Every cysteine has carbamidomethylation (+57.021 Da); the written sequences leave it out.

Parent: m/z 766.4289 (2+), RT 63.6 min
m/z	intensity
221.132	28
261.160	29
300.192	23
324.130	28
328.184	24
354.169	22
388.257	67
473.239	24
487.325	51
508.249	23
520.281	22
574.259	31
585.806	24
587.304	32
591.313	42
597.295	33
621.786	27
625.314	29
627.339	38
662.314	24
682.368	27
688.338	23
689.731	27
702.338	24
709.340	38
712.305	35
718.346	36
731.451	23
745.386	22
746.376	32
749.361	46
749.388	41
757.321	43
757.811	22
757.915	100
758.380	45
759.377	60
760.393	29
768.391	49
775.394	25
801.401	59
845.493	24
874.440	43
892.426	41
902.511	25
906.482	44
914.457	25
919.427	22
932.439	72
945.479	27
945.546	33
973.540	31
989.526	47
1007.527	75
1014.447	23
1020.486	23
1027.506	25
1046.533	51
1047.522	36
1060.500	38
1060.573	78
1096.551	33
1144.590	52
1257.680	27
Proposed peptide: KTEIDDVMIVLQK (confident, 99%)
PTMs: none
Elemental formula: C67H118N16O22S
Mass error: +6.9 ppm
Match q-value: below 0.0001
Annotation:
388.257  y3 +LQK
487.325  y4 +V
731.451  y6 +MI
945.546  y8 +DV
1060.573  y9 +D
587.304  b5
702.338  b6 +D
801.401  b7 +V
932.439  b8 +M
1144.590  b10 +IV
1257.680  b11 +L
1027.506  b9-H2O
757.915  parent-NH3²⁺

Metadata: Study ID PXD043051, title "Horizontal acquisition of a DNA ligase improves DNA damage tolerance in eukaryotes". Sample species: Adineta vaga. Sample details: material: whole animal soluble protein extract. Digestion protease: trypsin. Instrument used: timsTOF Pro.